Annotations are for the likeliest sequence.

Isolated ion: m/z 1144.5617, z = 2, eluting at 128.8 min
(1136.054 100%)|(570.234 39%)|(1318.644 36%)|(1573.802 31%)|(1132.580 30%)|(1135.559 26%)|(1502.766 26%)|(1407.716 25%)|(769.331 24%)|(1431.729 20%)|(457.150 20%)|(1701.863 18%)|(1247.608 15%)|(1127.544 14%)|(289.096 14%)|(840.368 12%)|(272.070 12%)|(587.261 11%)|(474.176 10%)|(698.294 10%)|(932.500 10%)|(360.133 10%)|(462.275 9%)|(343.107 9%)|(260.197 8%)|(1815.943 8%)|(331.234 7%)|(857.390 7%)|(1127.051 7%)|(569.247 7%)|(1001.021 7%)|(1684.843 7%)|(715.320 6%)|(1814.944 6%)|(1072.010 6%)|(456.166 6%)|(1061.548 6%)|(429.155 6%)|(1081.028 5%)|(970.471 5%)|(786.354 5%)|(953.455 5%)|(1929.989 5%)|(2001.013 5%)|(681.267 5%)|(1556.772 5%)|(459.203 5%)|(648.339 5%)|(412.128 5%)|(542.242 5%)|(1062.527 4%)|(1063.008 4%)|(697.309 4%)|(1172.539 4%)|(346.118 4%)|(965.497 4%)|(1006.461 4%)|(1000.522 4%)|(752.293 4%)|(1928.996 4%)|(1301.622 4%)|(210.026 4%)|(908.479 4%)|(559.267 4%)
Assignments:
1136.054 precursor-NH3++
570.234 b5-NH3
1318.644 y12
1573.802 y15
1132.580 y10
1135.559 precursor-H2O++
1502.766 y14
769.331 b7-NH3
1431.729 y13
457.150 b4-NH3
1701.863 y16
1247.608 y11
289.096 b2
840.368 b8-NH3
272.070 b2-NH3
587.261 b5
474.176 b4
698.294 b6-NH3
932.500 y8
360.133 b3
462.275 y4
343.107 b3-NH3
260.197 y2
1815.943 y17 isotope
331.234 y3
857.390 b8
569.247 b5-H2O
1001.021 y19++ isotope
1684.843 y16-NH3
715.320 b6
1814.944 y17
1072.010 y20-NH3++
456.166 b4-H2O
1061.548 y9
970.471 b9
786.354 b7
953.455 b9-NH3
1929.989 y18 isotope
1556.772 y15-NH3
459.203 int. C(+57.02)ANL
648.339 y6
697.309 b6-H2O
346.118 int. C(+57.02)AN
1006.461 b19-NH3++
1000.522 y19++
1928.996 y18
1301.622 y12-NH3
559.267 a5
Best match: QC(+57.02)ANLQAAIADAEQRGEMALK - 99%
Intensity explained: 86%
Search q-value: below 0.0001
Neutral mass: 2287.109 Da

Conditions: Taxonomy: Homo sapiens. Sample conditions: material: reconstructed human epidermis. Protein digestion was performed with trypsin. Tandem mass spectra were obtained on Q Exactive HF.